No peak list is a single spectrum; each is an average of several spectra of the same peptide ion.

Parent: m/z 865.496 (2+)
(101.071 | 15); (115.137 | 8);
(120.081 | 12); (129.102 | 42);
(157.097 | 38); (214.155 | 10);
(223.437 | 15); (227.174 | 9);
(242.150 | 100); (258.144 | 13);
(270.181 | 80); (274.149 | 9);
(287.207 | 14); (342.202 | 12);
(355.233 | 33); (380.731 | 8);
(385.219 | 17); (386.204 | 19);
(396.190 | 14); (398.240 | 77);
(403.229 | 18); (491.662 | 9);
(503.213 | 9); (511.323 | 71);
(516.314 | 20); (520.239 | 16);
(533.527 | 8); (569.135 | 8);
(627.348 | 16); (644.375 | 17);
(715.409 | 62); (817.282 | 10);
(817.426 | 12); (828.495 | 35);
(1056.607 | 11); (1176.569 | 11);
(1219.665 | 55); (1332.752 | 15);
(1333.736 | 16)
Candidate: [Carbamyl]-LIQLYDLLAQIQQK 99%
Elemental formula: C79H132N20O23; Calculated monoisotopic mass: 1728.9774 Da; Bonds covered: 10 of 13; Source protein: DNA-binding transcriptional dual regulator ModE (modE, P0A9G8); Location: 85-98; Taxon: Escherichia coli; Order not shown by the fragments: D6-L7, Q12-K14
Annotated peaks: 101.071 = imm. Q | 129.102 = a1 | 157.097 = b1 | 214.155 = internal IQ-CO | 227.174 = internal LL | 242.150 = internal IQ | 258.144 = y2-NH3 | 270.181 = b2 | 342.202 = internal DLL | 355.233 = internal IQL | 385.219 = y3-H2O | 386.204 = y3-NH3 | 398.240 = b3 | 403.229 = y3 | 511.323 = b4 | 516.314 = y4 | 520.239 = internal QLYD | 627.348 = y5-NH3 | 644.375 = y5 | 715.409 = y6 | 828.495 = y7 | 1056.607 = y9 | 1219.665 = y10 | 1332.752 = y11 | 1333.736 = y11 M+1

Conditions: Organism(s): Escherichia coli. Fragmentation | HCD.